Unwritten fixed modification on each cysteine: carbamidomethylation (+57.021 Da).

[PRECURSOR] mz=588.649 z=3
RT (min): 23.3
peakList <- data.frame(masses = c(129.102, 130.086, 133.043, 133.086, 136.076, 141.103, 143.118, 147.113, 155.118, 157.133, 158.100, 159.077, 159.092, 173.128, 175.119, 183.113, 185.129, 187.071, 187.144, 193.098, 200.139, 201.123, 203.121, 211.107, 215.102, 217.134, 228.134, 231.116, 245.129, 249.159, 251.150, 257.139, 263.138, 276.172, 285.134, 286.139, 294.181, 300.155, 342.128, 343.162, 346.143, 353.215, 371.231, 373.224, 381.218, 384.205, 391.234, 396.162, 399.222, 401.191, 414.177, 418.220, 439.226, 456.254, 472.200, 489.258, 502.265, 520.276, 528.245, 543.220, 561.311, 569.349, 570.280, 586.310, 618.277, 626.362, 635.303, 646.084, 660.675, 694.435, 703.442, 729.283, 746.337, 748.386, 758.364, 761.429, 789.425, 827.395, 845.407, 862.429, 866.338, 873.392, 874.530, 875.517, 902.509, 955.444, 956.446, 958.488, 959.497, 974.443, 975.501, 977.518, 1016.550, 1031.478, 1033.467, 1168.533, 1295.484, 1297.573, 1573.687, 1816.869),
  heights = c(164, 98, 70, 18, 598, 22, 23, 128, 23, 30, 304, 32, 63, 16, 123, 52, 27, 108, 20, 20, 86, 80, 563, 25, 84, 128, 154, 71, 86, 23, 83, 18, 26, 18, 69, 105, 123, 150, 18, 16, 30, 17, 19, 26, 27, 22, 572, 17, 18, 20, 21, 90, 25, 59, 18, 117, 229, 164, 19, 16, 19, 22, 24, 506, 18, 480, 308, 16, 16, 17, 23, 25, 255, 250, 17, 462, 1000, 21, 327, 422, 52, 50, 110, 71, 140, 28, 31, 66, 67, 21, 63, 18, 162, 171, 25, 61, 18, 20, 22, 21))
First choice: ALRDLGYLNLDEPFK
Assignment confidence: confident, 99%
Not ruled out: none in contention
PTMs: none
Elemental formula: C81H126N20O24
Matched intensity: 61%
Backbone bonds with an ion: 11 of 14
Observed mass: 1762.925 Da
Order not fixed by the main ion series: A1-L2, R3-D4, L5-G6
Fragment matches:
m/z 129.102: y1-H2O
m/z 130.086: y1-NH3
m/z 136.076: immonium Y
m/z 147.113: y1
m/z 157.133: a2
m/z 185.129: b2
m/z 200.139: LN-CO internal
m/z 217.134: PF-CO internal
m/z 228.134: LN internal
m/z 245.129: PF internal
m/z 276.172: b5-H2O(2+)
m/z 286.139: DLG internal
m/z 294.181: y2
m/z 342.128: DEP internal
m/z 343.162: NLD internal
m/z 373.224: y3-H2O
m/z 391.234: y3
m/z 439.226: b4-NH3
m/z 456.254: b4
m/z 472.200: NLDE internal
m/z 502.265: y4-H2O
m/z 520.276: y4
m/z 618.277: y5-NH3
m/z 626.362: b6
m/z 635.303: y5
m/z 748.386: y6
m/z 761.429: a7
m/z 789.425: b7
m/z 845.407: y7-NH3
m/z 862.429: y7
m/z 902.509: b8
m/z 958.488: y8-NH3
m/z 959.497: y8-NH3 isotope
m/z 1016.550: b9

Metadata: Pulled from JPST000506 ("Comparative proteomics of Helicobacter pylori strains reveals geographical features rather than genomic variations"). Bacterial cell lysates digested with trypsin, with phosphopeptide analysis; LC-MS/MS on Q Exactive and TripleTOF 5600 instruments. Conditions of this sample: organism: Helicobacter pylori. Cleaved with trypsin.